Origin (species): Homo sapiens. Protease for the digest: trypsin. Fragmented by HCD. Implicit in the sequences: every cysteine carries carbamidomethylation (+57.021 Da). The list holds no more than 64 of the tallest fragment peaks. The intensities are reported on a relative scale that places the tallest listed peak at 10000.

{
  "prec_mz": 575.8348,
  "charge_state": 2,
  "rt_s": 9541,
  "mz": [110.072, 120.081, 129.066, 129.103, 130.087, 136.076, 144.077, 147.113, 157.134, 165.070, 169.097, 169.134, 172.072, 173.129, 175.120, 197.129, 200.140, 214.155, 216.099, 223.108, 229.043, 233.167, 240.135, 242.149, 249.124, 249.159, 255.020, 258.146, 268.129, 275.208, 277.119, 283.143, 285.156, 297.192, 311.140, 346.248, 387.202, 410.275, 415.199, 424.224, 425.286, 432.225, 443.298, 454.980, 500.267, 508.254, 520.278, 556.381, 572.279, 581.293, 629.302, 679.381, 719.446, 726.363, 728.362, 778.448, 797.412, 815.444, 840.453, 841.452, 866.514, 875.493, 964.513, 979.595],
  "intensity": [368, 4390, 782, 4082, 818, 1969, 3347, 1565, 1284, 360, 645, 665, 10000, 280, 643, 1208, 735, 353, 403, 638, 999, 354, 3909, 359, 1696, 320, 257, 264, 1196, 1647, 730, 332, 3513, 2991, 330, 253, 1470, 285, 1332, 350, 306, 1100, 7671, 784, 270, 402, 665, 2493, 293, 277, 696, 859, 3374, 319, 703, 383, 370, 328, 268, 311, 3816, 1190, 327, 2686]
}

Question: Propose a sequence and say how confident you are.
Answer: [Carbamyl]-QLFYLPAKK
Match confidence: firm
Runners-up: none

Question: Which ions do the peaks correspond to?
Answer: {"y1": 147.11, "y2": 275.21, "y3": 346.25, "y4": 443.30, "y5": 556.38, "y6": 719.45, "y7": 866.51, "y8": 979.60, "b1": 172.07, "b2": 285.16, "b3": 432.23, "y1-18": 129.10, "y1-17": 130.09, "y4-18": 425.29, "b2-17": 268.13, "b3-17": 415.20, "a1": 144.08, "int. PA": 169.10, "int. AK": 200.14, "int. FY-28": 283.14, "int. PAK": 297.19, "int. FY": 311.14, "int. LPAK": 410.28, "int. LFY": 424.22, "immonium F": 120.08, "immonium Y": 136.08}

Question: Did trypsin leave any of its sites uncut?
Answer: 1: after K8.